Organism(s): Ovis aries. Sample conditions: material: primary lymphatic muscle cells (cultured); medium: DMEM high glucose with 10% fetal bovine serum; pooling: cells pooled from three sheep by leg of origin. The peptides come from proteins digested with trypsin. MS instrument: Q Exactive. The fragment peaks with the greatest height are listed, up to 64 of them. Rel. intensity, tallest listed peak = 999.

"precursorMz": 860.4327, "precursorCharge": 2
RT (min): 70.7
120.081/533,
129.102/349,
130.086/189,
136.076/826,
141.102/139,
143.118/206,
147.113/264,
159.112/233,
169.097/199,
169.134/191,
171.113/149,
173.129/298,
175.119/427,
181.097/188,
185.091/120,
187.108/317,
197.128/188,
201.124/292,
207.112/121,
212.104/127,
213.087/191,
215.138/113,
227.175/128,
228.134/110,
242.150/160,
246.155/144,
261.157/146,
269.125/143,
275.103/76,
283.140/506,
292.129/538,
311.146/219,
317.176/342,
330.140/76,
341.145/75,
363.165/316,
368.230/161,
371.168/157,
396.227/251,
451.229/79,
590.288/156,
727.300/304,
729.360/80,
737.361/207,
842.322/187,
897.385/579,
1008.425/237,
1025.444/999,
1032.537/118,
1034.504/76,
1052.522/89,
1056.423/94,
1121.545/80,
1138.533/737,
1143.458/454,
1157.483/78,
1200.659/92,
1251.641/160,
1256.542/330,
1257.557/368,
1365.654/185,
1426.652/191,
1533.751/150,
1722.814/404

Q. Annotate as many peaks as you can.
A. {"imm. F": 120.081, "a2+": 159.112, "b2-H2O+": 169.097, "y1+": 175.119, "b2+": 187.108, "int(PAN)": 283.140, "int(PANL)": 396.227, "b5-H2O+": 451.229, "y5+": 590.288, "y6+": 737.361, "y7+": 897.385, "y8-NH3+": 1008.425, "y8+": 1025.444, "y9+": 1138.533, "y11+": 1365.654, "y13+": 1533.751}

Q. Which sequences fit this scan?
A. SVPANLLQC(+57.02)FGEQTR (90%)
Apparently also in the isolation window: YQAVLSVDDC(+57.02)FGMGR (2+), giving b2+ 292.129, b3+ 363.165, y6+ 727.300, y7+ 842.322, y9+ 1056.423, y10+ 1143.458, y11+ 1256.542, y13+ 1426.652